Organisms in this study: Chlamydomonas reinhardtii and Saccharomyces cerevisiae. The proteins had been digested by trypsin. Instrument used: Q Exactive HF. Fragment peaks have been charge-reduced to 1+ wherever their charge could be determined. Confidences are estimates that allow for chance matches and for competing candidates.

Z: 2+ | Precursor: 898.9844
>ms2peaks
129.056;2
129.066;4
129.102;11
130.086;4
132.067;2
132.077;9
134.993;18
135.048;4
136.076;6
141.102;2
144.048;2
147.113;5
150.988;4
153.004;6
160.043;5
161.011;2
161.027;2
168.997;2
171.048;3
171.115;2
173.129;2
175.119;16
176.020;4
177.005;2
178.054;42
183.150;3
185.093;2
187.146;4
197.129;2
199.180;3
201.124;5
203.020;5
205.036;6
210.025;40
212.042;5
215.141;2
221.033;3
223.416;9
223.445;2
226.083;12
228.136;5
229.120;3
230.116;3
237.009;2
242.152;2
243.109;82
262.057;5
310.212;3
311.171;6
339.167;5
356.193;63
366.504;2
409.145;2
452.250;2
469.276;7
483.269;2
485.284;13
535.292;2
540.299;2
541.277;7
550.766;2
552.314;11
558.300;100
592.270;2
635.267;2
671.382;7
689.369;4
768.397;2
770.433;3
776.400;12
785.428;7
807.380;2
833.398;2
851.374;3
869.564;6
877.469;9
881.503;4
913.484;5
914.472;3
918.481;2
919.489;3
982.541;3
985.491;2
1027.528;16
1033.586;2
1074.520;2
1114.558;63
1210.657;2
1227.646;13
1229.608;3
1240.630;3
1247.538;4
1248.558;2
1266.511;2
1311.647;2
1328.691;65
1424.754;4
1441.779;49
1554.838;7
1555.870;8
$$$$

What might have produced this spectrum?
NQIITLSNQNIPNTAR [99%]

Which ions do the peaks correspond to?
558.300 is y5, 243.109 is b2, 1328.691 is y12, 356.193 is b3, 1114.558 is y10, 1441.779 is y13, 175.119 is y1, 1027.528 is y9, 1227.646 is y11, 226.083 is b2-NH3, 552.314 is b5-H2O, 785.428 is y7, 671.382 is y6, 541.277 is y5-NH3, 469.276 is b4, 913.484 is y8, 201.124 is internal LS, 339.167 is b3-NH3, 228.136 is internal NI, 1424.754 is y13-NH3, 187.146 is internal IT-CO, 770.433 is b7, 242.152 is internal QI, 452.250 is b4-NH3, 768.397 is y7-NH3, 215.141 is internal IT, 197.129 is internal IT-H2O, 173.129 is internal LS-CO